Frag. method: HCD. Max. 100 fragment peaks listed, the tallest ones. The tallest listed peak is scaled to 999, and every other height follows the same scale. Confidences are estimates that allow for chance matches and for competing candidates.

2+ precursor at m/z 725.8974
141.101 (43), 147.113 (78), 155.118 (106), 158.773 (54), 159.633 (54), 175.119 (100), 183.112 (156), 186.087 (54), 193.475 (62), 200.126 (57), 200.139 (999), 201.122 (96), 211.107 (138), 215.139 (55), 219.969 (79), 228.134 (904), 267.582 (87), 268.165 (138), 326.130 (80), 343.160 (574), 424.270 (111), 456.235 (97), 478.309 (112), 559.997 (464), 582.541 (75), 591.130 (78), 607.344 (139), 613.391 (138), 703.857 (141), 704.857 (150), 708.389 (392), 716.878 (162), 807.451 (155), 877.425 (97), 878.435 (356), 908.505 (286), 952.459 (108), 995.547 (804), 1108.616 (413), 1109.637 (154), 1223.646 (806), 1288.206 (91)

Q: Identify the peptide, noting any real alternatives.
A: NLDLSTVTQ[Deamidated]AFLK
Confidence: 90%

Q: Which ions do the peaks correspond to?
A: {"y1": 147.113, "internal-LS-H2O": 183.112, "a2": 200.139, "internal-LS": 201.122, "b2-NH3": 211.107, "b2": 228.134, "b3-NH3": 326.130, "b3": 343.160, "y5": 607.344, "y6": 708.389, "p-H2O++": 716.878, "y7": 807.451, "y8": 908.505, "y9": 995.547, "y10": 1108.616, "y11": 1223.646}

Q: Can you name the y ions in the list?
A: y1, y5, y6, y7, y8, y9, y10 and y11.

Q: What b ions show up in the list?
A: b2 and b3.

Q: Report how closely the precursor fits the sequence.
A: m/z calculated: 725.8930. Resulting error: +6.0 ppm.

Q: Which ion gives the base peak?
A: The ion a2 gives the peak at m/z 200.139; it corresponds to the first 2 residues (NL), charge 1+, minus CO.